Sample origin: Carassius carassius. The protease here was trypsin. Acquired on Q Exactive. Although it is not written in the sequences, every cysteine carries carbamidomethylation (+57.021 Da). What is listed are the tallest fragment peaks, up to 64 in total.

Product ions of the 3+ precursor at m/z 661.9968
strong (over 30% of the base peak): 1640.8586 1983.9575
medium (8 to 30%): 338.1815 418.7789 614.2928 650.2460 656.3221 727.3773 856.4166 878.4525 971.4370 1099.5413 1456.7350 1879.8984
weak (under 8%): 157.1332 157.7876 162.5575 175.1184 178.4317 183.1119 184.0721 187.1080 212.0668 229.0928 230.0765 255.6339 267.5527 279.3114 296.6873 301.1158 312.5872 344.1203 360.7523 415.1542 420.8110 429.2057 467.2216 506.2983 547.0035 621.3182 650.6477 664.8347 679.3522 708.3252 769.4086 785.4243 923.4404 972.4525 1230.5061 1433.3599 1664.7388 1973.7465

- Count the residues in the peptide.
  Residues: 16.

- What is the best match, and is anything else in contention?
  NNDALKQTKDELFEYR - 99%

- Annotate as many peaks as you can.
  1640.8586 (y13), 971.4370 (y7), 614.2928 (y4), 1456.7350 (y11), 856.4166 (y6), 656.3221 (precursor-NH3+++), 338.1815 (y2), 878.4525 (y14++), 727.3773 (y5), 1099.5413 (y8), 229.0928 (b2), 175.1184 (y1), 415.1542 (b4), 212.0668 (b2-NH3), 344.1203 (b3), 664.8347 (y10++), 467.2216 (y3), 785.4243 (y12++), 301.1158 (internal NDA), 230.0765 (internal ND)